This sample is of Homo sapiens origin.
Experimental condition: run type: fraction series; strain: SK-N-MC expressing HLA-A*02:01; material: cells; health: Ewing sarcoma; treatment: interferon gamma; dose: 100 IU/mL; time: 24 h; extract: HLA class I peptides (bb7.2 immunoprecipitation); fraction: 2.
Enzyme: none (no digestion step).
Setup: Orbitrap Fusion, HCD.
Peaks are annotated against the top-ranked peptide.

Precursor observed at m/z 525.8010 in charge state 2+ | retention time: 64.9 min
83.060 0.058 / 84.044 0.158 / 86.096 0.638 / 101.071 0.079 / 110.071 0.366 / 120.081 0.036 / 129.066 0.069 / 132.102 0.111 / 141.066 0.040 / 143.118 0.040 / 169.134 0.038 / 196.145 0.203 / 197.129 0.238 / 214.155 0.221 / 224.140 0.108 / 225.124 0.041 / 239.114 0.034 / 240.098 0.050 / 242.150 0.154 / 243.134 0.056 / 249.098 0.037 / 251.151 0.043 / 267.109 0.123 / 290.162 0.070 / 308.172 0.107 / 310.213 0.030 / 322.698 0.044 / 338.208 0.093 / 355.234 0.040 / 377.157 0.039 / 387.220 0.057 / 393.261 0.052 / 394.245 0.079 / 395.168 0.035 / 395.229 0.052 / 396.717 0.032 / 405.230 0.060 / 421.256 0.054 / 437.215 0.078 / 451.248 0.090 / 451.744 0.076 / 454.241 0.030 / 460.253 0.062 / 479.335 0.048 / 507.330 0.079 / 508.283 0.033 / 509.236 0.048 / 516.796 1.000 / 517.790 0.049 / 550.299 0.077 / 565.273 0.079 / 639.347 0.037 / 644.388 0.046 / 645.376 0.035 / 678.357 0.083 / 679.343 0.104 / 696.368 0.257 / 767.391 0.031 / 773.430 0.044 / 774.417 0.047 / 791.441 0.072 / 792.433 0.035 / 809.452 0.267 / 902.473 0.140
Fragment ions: imm(E-18) 84.04 | imm(L/I) 86.10 | a_1 101.07 | imm(H) 110.07 | y_1 132.10 | a_2 214.16 | b_2-18 224.14 | b_2-17 225.12 | int(HE-28) 239.11 | b_2 242.15 | y_2-17 243.13 | int(HE-18) 249.10 | int(LH) 251.15 | int(HE) 267.11 | int(GLH) 308.17 | b_6-18^2 322.70 | b_3-17 338.21 | b_3 355.23 | int(HEQ-18) 377.16 | b_7-18^2 387.22 | b_4-18 394.25 | int(HEQ) 395.17 | b_4-17 395.23 | y_7-17^2 396.72 | y_7^2 405.23 | int(LGLH) 421.26 | int(GLHE) 437.22 | b_8-18^2 451.25 | b_8-17^2 451.74 | b_8^2 460.25 | b_5-18 507.33 | y_4-17 509.24 | parent-18^2 516.80 | y_5 639.35 | b_6-18 644.39 | b_6-17 645.38 | y_6-18 678.36 | y_6-17 679.34 | y_6 696.37 | b_7-18 773.43 | b_7-17 774.42 | b_7 791.44 | y_7 809.45 | b_8-17 902.47
Sequences that fit:
1. QLLGLHEQL (almost certain, 99%)
PTMs: none
Calculated mass: 1049.5869 Da
Backbone bonds with an ion: 5 of 8
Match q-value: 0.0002
Order not shown by the fragments: Q1-L2, L5-E7